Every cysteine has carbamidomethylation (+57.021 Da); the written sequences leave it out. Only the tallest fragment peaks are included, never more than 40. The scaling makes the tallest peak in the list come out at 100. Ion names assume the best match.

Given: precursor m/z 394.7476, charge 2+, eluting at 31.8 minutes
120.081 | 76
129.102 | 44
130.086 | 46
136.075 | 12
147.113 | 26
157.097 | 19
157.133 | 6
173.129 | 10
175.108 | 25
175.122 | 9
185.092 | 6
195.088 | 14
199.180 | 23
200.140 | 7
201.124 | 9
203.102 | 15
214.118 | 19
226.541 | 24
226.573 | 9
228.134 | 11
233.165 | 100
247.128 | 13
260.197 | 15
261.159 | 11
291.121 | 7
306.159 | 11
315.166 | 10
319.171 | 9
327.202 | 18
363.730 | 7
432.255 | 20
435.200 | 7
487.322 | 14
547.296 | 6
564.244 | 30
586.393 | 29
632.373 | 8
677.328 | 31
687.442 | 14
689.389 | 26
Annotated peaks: 147.113: y1; 260.197: y2; 487.322: y4; 586.393: y5; 687.442: y6; 203.102: b2; 129.102: y1-H2O; 130.086: y1-NH3; 185.092: b2-H2O; 175.108: a2; 315.166: TVN internal; 327.202: VNI internal
Assignment: TTVNIIK - secure, 99%
Mods: none
Theoretical neutral mass: 787.4804 Da
Precursor error: +0.4 ppm
Bonds covered: 5 of 6
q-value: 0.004
Species: Fervidobacterium changbaicum
Neutral mass: 787.481 Da
Peptide ends: one end was not made by the enzyme
Order not shown by the fragments: N4-I5

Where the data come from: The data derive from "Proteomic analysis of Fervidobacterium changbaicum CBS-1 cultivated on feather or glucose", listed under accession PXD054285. The analysed material came from Fervidobacterium changbaicum. Conditions of this sample: strain: CBS-1; genome: CP026721. Digestion of the proteins employed trypsin. Which instrument? Orbitrap Exploris 480.